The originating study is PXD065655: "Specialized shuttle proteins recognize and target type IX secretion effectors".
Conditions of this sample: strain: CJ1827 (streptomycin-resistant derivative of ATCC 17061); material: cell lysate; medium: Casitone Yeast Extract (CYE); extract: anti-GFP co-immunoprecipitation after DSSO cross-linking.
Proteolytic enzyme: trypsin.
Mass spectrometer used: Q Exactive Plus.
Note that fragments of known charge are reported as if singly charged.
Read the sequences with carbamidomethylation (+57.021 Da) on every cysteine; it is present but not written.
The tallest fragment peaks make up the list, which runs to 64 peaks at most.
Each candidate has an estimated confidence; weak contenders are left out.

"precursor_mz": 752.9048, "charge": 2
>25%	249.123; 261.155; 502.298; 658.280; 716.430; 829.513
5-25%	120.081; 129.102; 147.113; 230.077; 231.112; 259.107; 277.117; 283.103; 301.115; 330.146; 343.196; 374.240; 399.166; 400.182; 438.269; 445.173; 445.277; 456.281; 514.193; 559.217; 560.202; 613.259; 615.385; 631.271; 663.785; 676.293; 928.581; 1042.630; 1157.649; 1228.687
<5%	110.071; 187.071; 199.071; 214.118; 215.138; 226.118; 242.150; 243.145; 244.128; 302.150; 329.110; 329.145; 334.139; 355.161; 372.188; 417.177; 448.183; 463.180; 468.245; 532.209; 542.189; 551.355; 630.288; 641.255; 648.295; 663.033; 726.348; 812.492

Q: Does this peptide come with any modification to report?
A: No, nothing to report.

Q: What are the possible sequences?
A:
  EFADNVITIGAINK: 99%

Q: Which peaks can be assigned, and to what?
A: 147.113 is y1+, 261.155 is y2+, 374.240 is y3+, 445.277 is y4+, 502.298 is y5+, 615.385 is y6+, 716.430 is y7+, 829.513 is y8+, 928.581 is y9+, 1042.630 is y10+, 1157.649 is y11+, 1228.687 is y12+, 277.117 is b2+, 463.180 is b4+, 676.293 is b6+, 129.102 is y1-H2O+, 243.145 is y2-H2O+, 244.128 is y2-NH3+, 812.492 is y8-NH3+, 456.281 is y9-NH3++, 259.107 is b2-H2O+, 330.146 is b3-H2O+, 445.173 is b4-H2O+, 559.217 is b5-H2O+, 560.202 is b5-NH3+, 658.280 is b6-H2O+, 249.123 is a2+, 648.295 is a6+, 187.071 is int(AD), 214.118 is int(NV), 215.138 is int(IT), 230.077 is int(DN), 242.150 is int(IGA), 301.115 is int(ADN), 329.145 is int(DNV), 334.139 is int(FAD), 343.196 is int(TIGA), 400.182 is int(ADNV), 448.183 is int(FADN), 120.081 is Imm-F

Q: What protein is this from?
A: Subtilase family protein (SAMN05444388_101751, A0A1M5H8U8), residues 406 to 419.

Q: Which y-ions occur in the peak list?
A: y1, y2, y3, y4, y5, y6, y7, y8, y9, y10, y11 and y12.